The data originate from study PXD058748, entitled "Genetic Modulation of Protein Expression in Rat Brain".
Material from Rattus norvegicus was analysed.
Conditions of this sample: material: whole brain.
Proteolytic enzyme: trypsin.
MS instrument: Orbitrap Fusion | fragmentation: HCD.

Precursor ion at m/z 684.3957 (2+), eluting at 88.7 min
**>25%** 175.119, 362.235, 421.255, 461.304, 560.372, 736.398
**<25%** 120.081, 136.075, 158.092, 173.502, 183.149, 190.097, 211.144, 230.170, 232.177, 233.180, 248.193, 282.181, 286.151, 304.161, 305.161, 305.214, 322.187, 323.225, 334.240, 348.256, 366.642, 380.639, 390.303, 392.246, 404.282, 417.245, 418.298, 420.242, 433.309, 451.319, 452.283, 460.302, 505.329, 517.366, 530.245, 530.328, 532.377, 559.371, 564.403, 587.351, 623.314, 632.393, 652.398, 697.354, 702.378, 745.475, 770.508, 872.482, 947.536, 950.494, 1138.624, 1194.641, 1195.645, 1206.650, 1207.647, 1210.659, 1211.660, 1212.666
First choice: [+304.2071]-IVDISDVFR
Est. probability: 0.99
Mods: a TMTpro tag on the N-terminus
Chemical formula: C56[13C]7H103N13[15N]2O18
Calculated mass: 1366.7781 Da
Mass error: -0.9 ppm
Backbone bonds with an ion: 7 of 8
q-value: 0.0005
Taxon: Rattus norvegicus
Neutral mass: 1366.777 Da
Order not fixed by the main ion series: S5-D6
Fragment annotation:
- 175.12: y1
- 322.19: y2
- 421.26: y3
- 623.31: y5
- 736.40: y6
- 950.49: y8
- 418.30: b1
- 517.37: b2
- 632.39: b3
- 745.48: b4
- 947.54: b6
- 158.09: y1-NH3
- 305.16: y2-NH3
- 390.30: a1
- 120.08: F immonium
- 305.21: tag ion